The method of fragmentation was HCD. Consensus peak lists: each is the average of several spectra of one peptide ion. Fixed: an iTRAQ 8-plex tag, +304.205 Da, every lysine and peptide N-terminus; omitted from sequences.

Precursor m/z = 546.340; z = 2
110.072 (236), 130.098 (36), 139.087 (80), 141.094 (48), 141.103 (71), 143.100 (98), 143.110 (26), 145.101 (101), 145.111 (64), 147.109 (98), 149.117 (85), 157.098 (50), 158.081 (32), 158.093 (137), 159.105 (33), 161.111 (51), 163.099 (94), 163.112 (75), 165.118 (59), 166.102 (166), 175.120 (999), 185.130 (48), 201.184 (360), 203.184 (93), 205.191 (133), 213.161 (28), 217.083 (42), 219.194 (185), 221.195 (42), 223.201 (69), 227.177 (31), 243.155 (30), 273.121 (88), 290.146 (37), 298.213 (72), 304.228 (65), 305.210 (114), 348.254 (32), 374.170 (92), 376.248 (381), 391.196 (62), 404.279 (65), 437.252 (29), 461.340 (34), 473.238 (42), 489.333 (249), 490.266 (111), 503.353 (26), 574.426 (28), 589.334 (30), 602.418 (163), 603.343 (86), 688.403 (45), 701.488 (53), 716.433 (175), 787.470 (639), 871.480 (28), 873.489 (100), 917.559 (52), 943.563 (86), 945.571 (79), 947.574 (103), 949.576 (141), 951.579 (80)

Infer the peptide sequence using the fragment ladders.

The precursor ion (m/z 546.340, charge 2+) has a neutral mass of 1090.665 Da.

y ladder, starting at 19.018 for water plus a proton, read from the C-terminus:
y1 175.120: +156.102 = R
y2 290.146: +115.026 = D
y3 391.196: +101.050 = T
y4 490.266: +99.070 = V
y5 603.343: +113.077 = L/I
y6 716.433: +113.090 = L/I
The whole peptide (MH+) lies 375.24 above the last y ion, matching A with the terminal +304.21

The b ions, taken from the N-terminus, build up from a proton (1.007):
b1 376.248: +375.241 = A with the terminal +304.21
b2 489.333: +113.085 = L/I
b3 602.418: +113.085 = L/I
b4 701.488: +99.070 = V
b6 917.559: +216.071 = possibly D + T, or E + S (order not shown)
Gap between the last b ion and the whole peptide (MH+, less water): 156.10 = R

Matched to ALIVTDR, 1090.665 Da calc. These steps cannot tell L from I.

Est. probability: 99%
Ions assigned: 158.09 (y1-NH3); 175.12 (y1); 273.12 (y2-NH3); 290.15 (y2); 305.21 (tag ion); 348.25 (a1); 374.17 (y3-NH3); 376.25 (b1); 391.20 (y3); 461.34 (a2); 473.24 (y4-NH3); 489.33 (b2); 490.27 (y4); 574.43 (a3); 602.42 (b3); 603.34 (y5); 701.49 (b4); 716.43 (y6); 917.56 (b6)